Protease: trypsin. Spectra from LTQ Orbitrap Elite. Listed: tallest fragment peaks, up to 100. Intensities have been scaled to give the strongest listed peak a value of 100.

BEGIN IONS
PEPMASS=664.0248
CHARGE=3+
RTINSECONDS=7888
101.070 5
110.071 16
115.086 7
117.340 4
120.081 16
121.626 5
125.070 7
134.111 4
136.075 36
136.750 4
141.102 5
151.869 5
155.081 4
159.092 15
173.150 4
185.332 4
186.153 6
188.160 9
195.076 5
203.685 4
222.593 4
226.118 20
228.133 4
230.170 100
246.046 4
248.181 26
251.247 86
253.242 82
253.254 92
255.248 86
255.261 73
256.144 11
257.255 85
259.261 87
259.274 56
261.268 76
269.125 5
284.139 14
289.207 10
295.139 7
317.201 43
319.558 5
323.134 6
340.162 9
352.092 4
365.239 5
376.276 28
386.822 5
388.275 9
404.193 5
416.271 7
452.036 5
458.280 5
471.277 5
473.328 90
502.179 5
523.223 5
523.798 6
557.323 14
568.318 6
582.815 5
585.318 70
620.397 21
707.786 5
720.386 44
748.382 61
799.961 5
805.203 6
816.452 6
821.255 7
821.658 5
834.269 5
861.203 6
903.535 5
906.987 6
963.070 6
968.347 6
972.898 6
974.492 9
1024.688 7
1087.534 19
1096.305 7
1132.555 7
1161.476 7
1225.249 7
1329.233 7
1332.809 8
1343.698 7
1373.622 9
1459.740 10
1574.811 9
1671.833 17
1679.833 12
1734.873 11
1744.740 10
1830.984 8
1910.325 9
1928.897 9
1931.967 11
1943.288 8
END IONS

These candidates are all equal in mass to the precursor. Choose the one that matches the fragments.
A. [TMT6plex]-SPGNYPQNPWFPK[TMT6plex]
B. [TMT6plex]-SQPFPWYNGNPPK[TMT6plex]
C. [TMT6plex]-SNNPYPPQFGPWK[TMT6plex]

A. Matches (b and y ions) = 9 for A, 3 for B and 2 for C.

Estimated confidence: 99%
Explained peaks:
- Imm-Q, 101.07
- Imm-F, 120.08
- Imm-Y, 136.08
- Imm-W, 159.09
- tag ion, 230.17
- internal PGN, 269.13
- a1+, 289.21
- b1+, 317.20
- internal PQN, 340.16
- y1+, 376.28
- b3+, 471.28
- y2+, 473.33
- a4+, 557.32
- b4+, 585.32
- y3+, 620.40
- a5+, 720.39
- b5+, 748.38
- y5+, 903.54
- b8+, 1087.53